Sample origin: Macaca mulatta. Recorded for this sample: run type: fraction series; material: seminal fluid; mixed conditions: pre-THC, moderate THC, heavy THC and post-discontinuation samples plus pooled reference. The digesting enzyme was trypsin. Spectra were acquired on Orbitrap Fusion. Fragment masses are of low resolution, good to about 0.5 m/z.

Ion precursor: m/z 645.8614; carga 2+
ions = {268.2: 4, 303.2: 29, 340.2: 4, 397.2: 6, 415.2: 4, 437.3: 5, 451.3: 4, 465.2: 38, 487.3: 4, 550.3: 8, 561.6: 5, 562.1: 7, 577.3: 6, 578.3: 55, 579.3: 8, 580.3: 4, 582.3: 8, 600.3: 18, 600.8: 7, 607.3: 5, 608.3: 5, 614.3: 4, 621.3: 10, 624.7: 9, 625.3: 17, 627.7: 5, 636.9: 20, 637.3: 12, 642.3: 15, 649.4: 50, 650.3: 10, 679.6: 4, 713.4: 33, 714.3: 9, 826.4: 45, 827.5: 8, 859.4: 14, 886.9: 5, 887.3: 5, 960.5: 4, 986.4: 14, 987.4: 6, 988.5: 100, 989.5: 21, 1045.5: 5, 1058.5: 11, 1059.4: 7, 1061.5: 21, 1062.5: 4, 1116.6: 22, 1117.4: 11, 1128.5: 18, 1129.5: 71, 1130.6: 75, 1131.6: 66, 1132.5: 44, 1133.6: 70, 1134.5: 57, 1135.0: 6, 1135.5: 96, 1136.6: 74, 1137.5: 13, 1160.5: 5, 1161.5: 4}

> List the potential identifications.
(tmtpro)-C(cam)LAPLEGAR 0.99

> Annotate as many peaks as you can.
- 303.2: y3
- 642.3: y6
- 713.4: y7
- 826.4: y8
- 465.2: b1
- 578.3: b2
- 649.4: b3
- 859.4: b5
- 988.5: b6
- 1045.5: b7
- 1116.6: b8
- 415.2: y4-NH3
- 625.3: y6-NH3
- 437.3: a1
- 550.3: a2
- 621.3: a3
- 960.5: a6
- 636.9: p-H2O 2+
- 579.3: b2 isotope
- 650.3: b3 isotope
- 714.3: y7 isotope
- 827.5: y8 isotope
- 989.5: b6 isotope
- 1117.4: b8 isotope